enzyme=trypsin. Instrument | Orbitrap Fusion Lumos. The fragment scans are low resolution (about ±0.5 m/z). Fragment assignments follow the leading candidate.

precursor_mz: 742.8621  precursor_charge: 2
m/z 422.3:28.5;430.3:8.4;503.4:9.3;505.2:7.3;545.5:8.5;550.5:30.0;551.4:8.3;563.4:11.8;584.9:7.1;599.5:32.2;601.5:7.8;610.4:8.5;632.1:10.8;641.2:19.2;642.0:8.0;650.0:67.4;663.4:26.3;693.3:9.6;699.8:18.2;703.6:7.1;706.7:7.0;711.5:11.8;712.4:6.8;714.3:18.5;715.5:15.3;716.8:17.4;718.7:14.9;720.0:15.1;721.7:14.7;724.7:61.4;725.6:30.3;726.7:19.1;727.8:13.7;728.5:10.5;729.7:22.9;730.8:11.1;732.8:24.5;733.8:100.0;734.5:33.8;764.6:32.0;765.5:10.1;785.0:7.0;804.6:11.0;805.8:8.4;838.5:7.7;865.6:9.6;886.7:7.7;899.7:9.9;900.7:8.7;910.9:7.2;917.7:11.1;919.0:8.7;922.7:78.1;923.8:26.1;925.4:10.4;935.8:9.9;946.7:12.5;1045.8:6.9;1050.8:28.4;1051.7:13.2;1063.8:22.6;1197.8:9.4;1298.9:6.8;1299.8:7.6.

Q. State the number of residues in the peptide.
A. The peptide has 13 residues.

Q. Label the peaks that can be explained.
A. y3 +SC[Carbamidomethyl]R (422.3) | y4 +Q (550.5) | y5 +L (663.4) | y6 +T (764.6) | y7 +T (865.6) | y8 +G (922.7) | y9 +Q (1050.8) | y10 +F (1197.8) | y10++ (599.5) | y11 +T (1298.9) | y11++ (650.0) | y12++ +V (699.8) | b5 (563.4) | b7 +GT (721.7) | b9 +TL (935.8) | b10 +Q (1063.8) | b5-H2O (545.5) | b7-H2O (703.6) | b8-H2O (804.6) | b9-H2O (917.7) | b10-H2O (1045.8) | prec-H2O++ (733.8) | y4 isotope (551.4) | y6 isotope (765.5) | y8 isotope (923.8) | y9 isotope (1051.7)

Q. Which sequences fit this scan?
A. SVTFQGTTLQSC[Carbamidomethyl]R (confident, 99%)